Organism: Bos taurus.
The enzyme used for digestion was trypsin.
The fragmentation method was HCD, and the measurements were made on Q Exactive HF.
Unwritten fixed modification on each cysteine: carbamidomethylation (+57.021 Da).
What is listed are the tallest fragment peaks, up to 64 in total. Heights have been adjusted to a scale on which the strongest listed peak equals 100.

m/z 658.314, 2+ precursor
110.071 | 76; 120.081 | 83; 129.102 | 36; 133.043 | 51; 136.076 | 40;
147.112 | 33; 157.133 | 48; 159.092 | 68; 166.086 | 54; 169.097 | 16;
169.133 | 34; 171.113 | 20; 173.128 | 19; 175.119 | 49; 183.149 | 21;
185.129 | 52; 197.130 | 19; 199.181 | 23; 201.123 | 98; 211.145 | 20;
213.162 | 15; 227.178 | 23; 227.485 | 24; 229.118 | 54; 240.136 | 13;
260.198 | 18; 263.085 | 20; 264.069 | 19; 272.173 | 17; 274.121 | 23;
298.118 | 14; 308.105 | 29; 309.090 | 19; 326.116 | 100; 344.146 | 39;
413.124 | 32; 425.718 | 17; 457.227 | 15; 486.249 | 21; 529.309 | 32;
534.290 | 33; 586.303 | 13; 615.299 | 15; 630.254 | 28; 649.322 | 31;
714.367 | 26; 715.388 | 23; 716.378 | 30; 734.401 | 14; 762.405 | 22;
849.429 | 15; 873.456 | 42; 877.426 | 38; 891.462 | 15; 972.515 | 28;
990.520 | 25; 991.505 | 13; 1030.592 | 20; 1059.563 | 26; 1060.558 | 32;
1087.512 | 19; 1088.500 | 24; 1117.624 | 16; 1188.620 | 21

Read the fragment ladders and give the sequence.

Precursor m/z = 658.314, charge = 2+, neutral mass = 1314.613 Da.

y-ion ladder, read starting at the C-terminus, from H2O plus a proton (19.018):
y1 166.086: +147.068 = F
y2 326.116: +160.030 = C(+57.02)
y? 1087.512: +761.396 = a gap of unknown composition
From the last y ion up to MH+: 228.11 = possibly D + L/I, or E + V, or M + P (order not shown)

b fragments, read from the N-terminus, starting with one proton (1.007):
b2 229.118: +228.111 = possibly D + L/I, or E + V, or M + P (order not shown)
b3 344.146: +115.028 = D
b4 457.227: +113.081 = L/I
b6 714.367: +257.140 = possibly E + K, or R + T (order not shown)
b7 877.426: +163.059 = Y
b8 990.520: +113.094 = L/I
From: last b ion; to: whole peptide (MH+ - H2O); difference: 307.09 = possibly C(+57.02) + F (order not shown)

The steps fix (228.111 Da)DL(257.140 Da)YLCF, where a mass stands for residues that they leave open. Read L as L or I.

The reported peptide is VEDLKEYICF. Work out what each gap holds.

VE weighs 228.111, for the gap of 228.111.
KE weighs 257.138, for the gap of 257.140.
Calculated mass 1314.617 Da; observed 1314.613 Da.

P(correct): 0.99
Peak annotations: y2 326.116; a2 201.123; immonium F 120.081; y1 166.086; b2 229.118; immonium C(cam) 133.043; immonium Y 136.076; b3 344.146; b7 877.426; internal-LKEY 534.290; y2-H2O 308.105; b6 714.367; b8 990.520; y8 1087.512; b4 457.227; a7 849.429